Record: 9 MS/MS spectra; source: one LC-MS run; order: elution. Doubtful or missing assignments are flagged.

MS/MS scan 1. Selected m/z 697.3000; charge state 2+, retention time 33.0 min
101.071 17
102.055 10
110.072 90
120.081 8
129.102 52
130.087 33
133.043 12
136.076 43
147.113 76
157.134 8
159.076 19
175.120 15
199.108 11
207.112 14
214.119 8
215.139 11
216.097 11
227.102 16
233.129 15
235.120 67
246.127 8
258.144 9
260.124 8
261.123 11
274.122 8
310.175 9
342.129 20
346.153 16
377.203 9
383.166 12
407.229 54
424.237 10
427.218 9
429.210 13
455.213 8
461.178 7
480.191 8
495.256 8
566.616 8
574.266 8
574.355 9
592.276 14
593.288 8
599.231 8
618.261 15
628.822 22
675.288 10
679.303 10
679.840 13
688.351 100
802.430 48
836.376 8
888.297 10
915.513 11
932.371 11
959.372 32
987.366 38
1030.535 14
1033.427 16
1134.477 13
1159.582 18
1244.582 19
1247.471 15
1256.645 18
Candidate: TGTTTDEC[+57.0215]VPYK and a sodium ion in place of a proton (+21.982 Da), position not fixed by the fragments, probability 90%
Protein match: Cathepsin B-like CP2 (CP2, P92132); Location: 156-167
Peaks accounted for: 102.055 is Imm-E, 129.102 is y1-H2O, 130.087 is y1-NH3, 133.043 is Imm-C(cam), 136.076 is Imm-Y, 147.113 is y1, 159.076 is b2, 260.124 is b3, 310.175 is y2, 407.229 is y3, 599.231 is b6, 618.261 is y10^2+, 888.297 is b8, 932.371 is y7, 959.372 is a9, 987.366 is b9, 1033.427 is y8, 1134.477 is y9, 1247.471 is b11

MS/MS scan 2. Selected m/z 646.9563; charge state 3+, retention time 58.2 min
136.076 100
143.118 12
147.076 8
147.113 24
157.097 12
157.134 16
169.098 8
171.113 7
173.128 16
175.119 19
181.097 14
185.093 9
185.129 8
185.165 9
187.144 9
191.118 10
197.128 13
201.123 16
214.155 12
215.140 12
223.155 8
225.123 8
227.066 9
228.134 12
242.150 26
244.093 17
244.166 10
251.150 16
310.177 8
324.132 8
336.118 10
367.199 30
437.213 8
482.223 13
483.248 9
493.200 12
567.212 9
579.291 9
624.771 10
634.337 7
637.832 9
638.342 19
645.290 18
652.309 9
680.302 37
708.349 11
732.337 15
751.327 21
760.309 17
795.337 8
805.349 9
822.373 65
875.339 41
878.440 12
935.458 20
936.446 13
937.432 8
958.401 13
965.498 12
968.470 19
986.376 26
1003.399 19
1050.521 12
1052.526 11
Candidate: DQGEHIAAIQDDYN[+0.9840]GYK at M+1, probability 90%
Chemical formula: C83H120N22O32; Protein match: Flagellar exit site protein (GL50803_008855, A8BCE5); Location: 638-654
Peaks accounted for: 136.076 is Imm-Y, 147.076 is y2-NH3^2+, 147.113 is y1, 157.134 is internal IA-CO, 185.129 is internal IA, 214.155 is internal IQ-CO, 223.155 is internal HI-CO, 227.066 is b2-NH3, 242.150 is internal IQ, 244.093 is b2, 251.150 is internal HI, 310.177 is y2, 324.132 is internal GEH, 336.118 is internal YN[+0.9840]G, 367.199 is y3, 437.213 is internal GEHI, 482.223 is y4, 493.200 is y8-H2O^2+, 567.212 is b5, 645.290 is y5, 652.309 is a6, 680.302 is b6, 751.327 is b7, 760.309 is y6, 805.349 is b8-NH3, 822.373 is b8, 875.339 is y7, 935.458 is b9, 986.376 is y8-NH3, 1003.399 is y8

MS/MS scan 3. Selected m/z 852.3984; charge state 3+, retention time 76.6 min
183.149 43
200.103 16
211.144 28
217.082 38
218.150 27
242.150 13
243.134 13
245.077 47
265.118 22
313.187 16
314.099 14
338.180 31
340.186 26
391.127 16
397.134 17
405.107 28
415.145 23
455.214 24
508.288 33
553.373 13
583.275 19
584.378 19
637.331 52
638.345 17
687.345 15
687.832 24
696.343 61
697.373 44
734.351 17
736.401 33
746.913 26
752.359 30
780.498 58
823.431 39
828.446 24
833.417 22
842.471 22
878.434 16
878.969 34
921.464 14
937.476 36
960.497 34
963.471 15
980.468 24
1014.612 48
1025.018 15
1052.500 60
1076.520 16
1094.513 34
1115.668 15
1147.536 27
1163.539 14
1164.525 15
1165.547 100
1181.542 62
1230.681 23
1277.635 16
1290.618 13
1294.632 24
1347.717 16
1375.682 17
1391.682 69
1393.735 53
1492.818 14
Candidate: DEC[+57.0215]TEYTYVYDTPHPVGPLVAK at M+1, probability 99%
Chemical formula: C115H168N26O38S; Protein match: 20S proteasome alpha subunit 6 (GL50803_007962, A8BG76); Location: 87-108
Peaks accounted for: 217.082 is a2, 218.150 is y2, 245.077 is b2, 391.127 is internal EC[+57.0215]T, 405.107 is b3, 584.378 is y6, 697.373 is y13^2+, 746.913 is y14^2+, 780.498 is y8, 828.446 is y15^2+, 878.969 is y16^2+, 960.497 is y17^2+, 1014.612 is y10, 1025.018 is y18^2+, 1115.668 is y11, 1230.681 is y12, 1393.735 is y13, 1492.818 is y14

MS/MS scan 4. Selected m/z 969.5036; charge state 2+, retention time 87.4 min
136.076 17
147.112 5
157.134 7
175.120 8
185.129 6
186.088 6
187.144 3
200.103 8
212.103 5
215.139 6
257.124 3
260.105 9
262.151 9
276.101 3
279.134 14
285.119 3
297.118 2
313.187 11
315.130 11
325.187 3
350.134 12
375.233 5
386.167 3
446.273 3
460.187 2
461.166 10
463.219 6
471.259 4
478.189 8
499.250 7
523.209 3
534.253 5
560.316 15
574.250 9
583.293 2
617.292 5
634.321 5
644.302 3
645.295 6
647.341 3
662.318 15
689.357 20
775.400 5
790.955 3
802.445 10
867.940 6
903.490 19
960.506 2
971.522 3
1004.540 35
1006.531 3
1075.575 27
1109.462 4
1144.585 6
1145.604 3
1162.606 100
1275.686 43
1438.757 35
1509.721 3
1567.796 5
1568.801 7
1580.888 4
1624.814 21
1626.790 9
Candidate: LAQGEYISATTIENAISR at M+1, probability 99%
Chemical formula: C83H137N23O30; Protein match: Long chain fatty acid CoA ligase 5 (GL50803_009062, A8BND4); Location: 663-680
Peaks accounted for: 136.076 is Imm-Y, 157.134 is a2, 175.120 is y1, 185.129 is b2, 186.088 is internal QG, 187.144 is internal TI-CO, 200.103 is internal AQ, 215.139 is internal TI, 257.124 is internal AQG, 262.151 is y2, 297.118 is internal QGE-H2O, 313.187 is b3, 315.130 is internal QGE, 350.134 is internal GEY, 375.233 is y3, 386.167 is internal AQGE, 446.273 is y4, 463.219 is internal GEYI, 471.259 is a5, 499.250 is b5, 560.316 is y5, 634.321 is a6, 644.302 is b6-H2O, 645.295 is b6-NH3, 662.318 is b6, 689.357 is y6, 775.400 is b7, 802.445 is y7, 867.940 is y16-H2O^2+, 903.490 is y8, 1004.540 is y9, 1075.575 is y10, 1144.585 is y11-H2O, 1162.606 is y11, 1275.686 is y12, 1438.757 is y13, 1567.796 is y14, 1568.801 is y14 isotope, 1624.814 is y15

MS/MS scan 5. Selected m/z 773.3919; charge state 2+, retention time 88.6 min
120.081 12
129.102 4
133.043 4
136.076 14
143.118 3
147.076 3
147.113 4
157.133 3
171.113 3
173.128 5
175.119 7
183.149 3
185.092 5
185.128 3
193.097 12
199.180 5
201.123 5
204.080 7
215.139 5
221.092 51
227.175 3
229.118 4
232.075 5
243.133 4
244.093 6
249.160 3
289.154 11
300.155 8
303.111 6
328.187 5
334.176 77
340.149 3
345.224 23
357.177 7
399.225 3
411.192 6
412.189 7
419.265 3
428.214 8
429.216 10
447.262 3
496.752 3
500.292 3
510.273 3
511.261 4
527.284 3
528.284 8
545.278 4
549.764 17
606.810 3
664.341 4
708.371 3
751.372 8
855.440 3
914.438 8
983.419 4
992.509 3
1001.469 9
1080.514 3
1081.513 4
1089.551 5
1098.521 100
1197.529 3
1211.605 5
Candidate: GYLLPSYSGFDGIR at M+1, probability 99%
Chemical formula: C72H105N17O21; Protein match: Amylo-alpha-1,6-glucosidase (GL50803_0010885, A8BPE3); Location: 1014-1027
Peaks accounted for: 120.081 is Imm-F, 136.076 is Imm-Y, 143.118 is internal GI-CO, 171.113 is internal GI, 175.119 is y1, 185.092 is internal PS, 193.097 is a2, 199.180 is internal LL-CO, 221.092 is b2, 227.175 is internal LL, 334.176 is b3, 345.224 is y3, 419.265 is a4, 447.262 is b4, 549.764 is y10^2+, 664.341 is y6, 751.372 is y7, 914.438 is y8, 1001.469 is y9, 1080.514 is y10-H2O, 1081.513 is y10-H2O isotope, 1098.521 is y10, 1211.605 is y11

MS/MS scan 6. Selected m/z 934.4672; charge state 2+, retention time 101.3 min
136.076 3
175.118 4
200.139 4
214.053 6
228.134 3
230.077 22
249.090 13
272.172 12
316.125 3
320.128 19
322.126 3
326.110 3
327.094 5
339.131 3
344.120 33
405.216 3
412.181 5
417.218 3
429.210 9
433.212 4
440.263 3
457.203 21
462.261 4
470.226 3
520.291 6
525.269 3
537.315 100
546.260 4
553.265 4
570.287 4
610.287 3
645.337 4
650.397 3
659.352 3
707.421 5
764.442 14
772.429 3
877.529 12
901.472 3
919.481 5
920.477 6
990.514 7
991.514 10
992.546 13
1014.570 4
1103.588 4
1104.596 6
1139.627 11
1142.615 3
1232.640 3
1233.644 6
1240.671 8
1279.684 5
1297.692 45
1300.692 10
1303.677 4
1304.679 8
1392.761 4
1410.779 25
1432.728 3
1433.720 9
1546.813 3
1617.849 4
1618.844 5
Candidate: TM[+15.9949]ALEAEIASLQESLDK at M+3, probability 90%
Chemical formula: C78H133N19O31S
Peaks accounted for: 249.090 is b2, 320.128 is b3, 405.216 is a4, 433.212 is b4, 462.261 is y4, 901.472 is y8-H2O, 919.481 is y8, 920.477 is y8 isotope, 990.514 is y9, 991.514 is y9 isotope, 1103.588 is y10, 1104.596 is y10 isotope, 1232.640 is y11, 1233.644 is y11 isotope, 1303.677 is y12, 1304.679 is y12 isotope, 1432.728 is y13, 1433.720 is y13 isotope

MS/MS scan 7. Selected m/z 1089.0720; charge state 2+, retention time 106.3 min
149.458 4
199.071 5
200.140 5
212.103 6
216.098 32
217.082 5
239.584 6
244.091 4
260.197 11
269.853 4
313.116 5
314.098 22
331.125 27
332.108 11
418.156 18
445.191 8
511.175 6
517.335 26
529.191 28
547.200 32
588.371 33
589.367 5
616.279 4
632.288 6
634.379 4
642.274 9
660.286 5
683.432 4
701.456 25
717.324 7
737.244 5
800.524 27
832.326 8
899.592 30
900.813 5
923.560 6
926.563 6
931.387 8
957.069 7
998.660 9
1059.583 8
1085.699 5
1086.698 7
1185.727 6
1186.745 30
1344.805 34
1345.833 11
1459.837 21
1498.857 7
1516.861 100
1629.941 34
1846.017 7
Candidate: SQDSEIGDGTTSVVVLAGSILK at M+1, probability 99%
Chemical formula: C92H158N24O36; Protein match: T-complex protein 1 subunit eta (GL50803_0016124, A8BBI5); Location: 90-111
Peaks accounted for: 199.071 is b2-NH3, 216.098 is b2, 217.082 is internal SE, 244.091 is internal QD, 260.197 is y2, 313.116 is b3-H2O, 314.098 is b3-NH3, 331.125 is b3, 332.108 is internal DSE, 418.156 is b4, 445.191 is internal DSEI, 517.335 is y5, 529.191 is b5-H2O, 547.200 is b5, 588.371 is y6, 632.288 is a6, 642.274 is b6-H2O, 660.286 is b6, 701.456 is y7, 800.524 is y8, 832.326 is b8, 899.592 is y9, 998.660 is y10, 1085.699 is y11, 1086.698 is y11 isotope, 1186.745 is y12, 1344.805 is y14, 1459.837 is y15, 1498.857 is y16-H2O, 1516.861 is y16, 1629.941 is y17, 1846.017 is y19

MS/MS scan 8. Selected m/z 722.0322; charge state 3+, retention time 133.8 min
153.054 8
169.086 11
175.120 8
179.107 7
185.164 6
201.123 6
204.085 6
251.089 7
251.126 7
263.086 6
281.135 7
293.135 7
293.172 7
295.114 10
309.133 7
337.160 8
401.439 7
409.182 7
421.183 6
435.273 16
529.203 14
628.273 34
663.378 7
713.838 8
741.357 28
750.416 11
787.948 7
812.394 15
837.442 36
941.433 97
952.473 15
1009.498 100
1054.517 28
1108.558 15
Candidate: DFHEVLAELVGDSSLDLFR at M+2, probability 99%
Chemical formula: C97H148N24O32; Protein match: Coiled-coil protein (GL50803_003409, A8BCK3); Location: 33-51
Peaks accounted for: 175.120 is y1, 201.123 is internal SL, 435.273 is y3, 529.203 is b4, 628.273 is b5, 663.378 is y5, 741.357 is b6, 750.416 is y6, 812.394 is b7, 837.442 is y7, 941.433 is b8, 952.473 is y8, 1009.498 is y9, 1054.517 is b9, 1108.558 is y10

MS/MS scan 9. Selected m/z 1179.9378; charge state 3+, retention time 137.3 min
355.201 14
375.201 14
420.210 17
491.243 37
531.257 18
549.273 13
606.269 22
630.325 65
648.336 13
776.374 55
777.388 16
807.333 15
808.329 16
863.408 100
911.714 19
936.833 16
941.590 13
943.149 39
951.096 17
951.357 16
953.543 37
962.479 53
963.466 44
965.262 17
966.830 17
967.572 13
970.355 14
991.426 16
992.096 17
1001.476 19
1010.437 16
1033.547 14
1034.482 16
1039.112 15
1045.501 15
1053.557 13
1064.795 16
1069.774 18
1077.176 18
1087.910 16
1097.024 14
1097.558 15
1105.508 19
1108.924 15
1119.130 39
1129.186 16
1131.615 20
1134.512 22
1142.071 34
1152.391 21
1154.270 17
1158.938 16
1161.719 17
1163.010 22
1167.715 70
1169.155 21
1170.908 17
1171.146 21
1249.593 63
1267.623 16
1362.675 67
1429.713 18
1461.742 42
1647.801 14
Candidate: VFQSSVPLLPVTAYC[+57.0215]DINAVIDTAVSGLDASDAK at M+1, probability 80%; or VFQSSVPLLPVTAYC[+57.0215]DIN[+0.9840]AVIDTAVSGLDASDAK, probability 10%
Protein match: Kinase, CMGC DYRK (GL50803_0017558, A8BU04); Location: 812-845
Peaks accounted for, taking the likeliest candidate: 375.201 is b3, 420.210 is y4, 491.243 is y5, 531.257 is b5-H2O, 549.273 is b5, 606.269 is y6, 630.325 is b6-H2O, 648.336 is b6, 776.374 is y8, 863.408 is y9, 953.543 is b9-H2O, 962.479 is y10, 1097.558 is y32^3+, 1249.593 is y13, 1362.675 is y14, 1461.742 is y15

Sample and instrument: Biological source: Giardia lamblia ATCC 50803. Recorded for this sample: material: trophozoite cells; medium: TYI-S-33; strain: WB-C6; genotype: parental, metronidazole sensitive. Digest: trypsin. The instrument was Q Exactive Plus, and the fragmentation method was HCD.